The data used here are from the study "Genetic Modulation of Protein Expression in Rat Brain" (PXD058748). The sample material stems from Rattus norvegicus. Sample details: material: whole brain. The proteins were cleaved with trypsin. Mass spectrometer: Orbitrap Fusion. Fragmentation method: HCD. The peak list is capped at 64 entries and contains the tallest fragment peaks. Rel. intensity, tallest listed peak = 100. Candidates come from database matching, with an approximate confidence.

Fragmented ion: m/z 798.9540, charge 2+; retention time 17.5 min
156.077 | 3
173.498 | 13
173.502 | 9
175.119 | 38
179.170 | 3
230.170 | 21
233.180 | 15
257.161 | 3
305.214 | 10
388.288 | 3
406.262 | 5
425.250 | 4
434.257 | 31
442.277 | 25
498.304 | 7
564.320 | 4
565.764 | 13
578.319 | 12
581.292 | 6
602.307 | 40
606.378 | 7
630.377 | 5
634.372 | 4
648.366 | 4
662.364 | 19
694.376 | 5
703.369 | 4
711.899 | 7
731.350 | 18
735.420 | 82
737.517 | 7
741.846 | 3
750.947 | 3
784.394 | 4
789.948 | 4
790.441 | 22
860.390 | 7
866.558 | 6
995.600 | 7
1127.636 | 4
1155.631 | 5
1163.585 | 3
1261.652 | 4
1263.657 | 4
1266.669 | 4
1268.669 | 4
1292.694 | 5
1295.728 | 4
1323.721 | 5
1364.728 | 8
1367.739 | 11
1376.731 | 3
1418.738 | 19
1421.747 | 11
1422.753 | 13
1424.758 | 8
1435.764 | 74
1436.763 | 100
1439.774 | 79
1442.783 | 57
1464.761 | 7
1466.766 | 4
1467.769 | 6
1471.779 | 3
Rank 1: [TMTpro]-K[TMTpro]EEC[Carbamidomethyl]PAVR (0.99)
Modifications: a TMTpro tag on the N-terminus, a TMTpro tag on K1 and carbamidomethylation on C4
Precursor mass error: -1.0 ppm
Share of listed intensity explained: 27%
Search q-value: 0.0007
Order not shown by the fragments: P5-A6
What each peak is: 175.119 -> y1+, 257.161 -> y2-NH3+, 305.214 -> whole tag, 425.250 -> y4-NH3+, 442.277 -> y4+, 578.319 -> b4++, 602.307 -> y5+, 662.364 -> b6++, 711.899 -> b7++, 731.350 -> y6+, 737.517 -> b1+, 789.948 -> precursor-H2O++, 790.441 -> precursor-NH3++, 860.390 -> y7+, 866.558 -> b2+, 995.600 -> b3+, 1127.636 -> a4+, 1155.631 -> b4+, 1295.728 -> a6+, 1323.721 -> b6+